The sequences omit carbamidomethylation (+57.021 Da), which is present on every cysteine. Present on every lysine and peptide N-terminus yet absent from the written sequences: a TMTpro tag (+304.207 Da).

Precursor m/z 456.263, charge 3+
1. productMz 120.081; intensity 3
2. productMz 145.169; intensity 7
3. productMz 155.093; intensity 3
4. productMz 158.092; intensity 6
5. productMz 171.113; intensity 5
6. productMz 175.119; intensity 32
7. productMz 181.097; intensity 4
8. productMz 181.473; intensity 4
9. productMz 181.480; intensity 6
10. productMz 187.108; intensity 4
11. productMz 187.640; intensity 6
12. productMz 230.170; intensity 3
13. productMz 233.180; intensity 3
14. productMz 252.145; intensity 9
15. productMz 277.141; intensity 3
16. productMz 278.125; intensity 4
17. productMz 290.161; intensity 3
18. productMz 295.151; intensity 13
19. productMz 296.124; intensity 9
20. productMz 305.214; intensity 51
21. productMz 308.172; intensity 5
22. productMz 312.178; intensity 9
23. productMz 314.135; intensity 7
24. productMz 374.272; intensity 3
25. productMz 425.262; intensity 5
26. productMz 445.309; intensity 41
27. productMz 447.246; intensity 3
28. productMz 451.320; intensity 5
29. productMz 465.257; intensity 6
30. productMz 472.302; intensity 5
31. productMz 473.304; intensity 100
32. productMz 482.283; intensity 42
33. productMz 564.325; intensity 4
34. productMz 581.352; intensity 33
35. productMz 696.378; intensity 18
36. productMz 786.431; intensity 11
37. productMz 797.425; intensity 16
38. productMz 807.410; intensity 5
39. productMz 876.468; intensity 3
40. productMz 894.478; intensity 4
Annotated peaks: y1+ +R at 175.119; y2+ +H at 312.178; y3+ +L at 425.262; y4+ +G at 482.283; y5+ +V at 581.352; y6+ +D at 696.378; y7+ +T at 797.425; y8+ +P at 894.478; b2+ +PA at 473.304; b5+ +PTD at 786.431; y1-NH3+ at 158.092; y2-NH3+ at 295.151; y4-NH3+ at 465.257; y5-NH3+ at 564.325; y8-H2O+ at 876.468; a1+ at 374.272; a2+ at 445.309; int(GL) at 171.113; int(PTD-H2O) at 296.124; int(GLH) at 308.172; int(PTD) at 314.135; tag ion at 305.214
Sequence: PAPTDVGLHR
Confidence in the match: very high
Lower-ranked matches: none close
Theoretical neutral mass: 1365.7689 Da
Matched intensity: 84%
Neutral mass: 1365.767 Da

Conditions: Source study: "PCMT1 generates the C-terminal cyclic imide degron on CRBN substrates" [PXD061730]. The study's record names Homo sapiens and Mus musculus. The peptides result from digestion with trypsin. MS2 spectra: HCD, acquired on Orbitrap Eclipse.